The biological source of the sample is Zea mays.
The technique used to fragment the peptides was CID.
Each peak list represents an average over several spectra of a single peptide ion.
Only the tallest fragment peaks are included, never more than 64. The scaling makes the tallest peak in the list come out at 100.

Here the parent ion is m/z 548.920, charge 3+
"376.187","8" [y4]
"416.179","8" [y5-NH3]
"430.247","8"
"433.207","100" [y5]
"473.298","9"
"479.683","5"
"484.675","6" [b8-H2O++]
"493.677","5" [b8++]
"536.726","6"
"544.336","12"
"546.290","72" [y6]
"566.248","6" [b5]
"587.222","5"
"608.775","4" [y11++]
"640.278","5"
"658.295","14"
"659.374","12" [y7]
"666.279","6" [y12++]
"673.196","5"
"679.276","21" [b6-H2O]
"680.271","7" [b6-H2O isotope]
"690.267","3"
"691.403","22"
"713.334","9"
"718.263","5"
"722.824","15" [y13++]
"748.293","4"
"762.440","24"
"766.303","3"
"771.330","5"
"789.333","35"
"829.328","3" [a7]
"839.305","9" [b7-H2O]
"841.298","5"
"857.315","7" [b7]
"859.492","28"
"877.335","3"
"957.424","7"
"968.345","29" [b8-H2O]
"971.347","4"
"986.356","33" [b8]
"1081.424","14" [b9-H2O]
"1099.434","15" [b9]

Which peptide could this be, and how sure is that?
EALDHMC[Carbamidomethyl]ELLGGGSR, 99%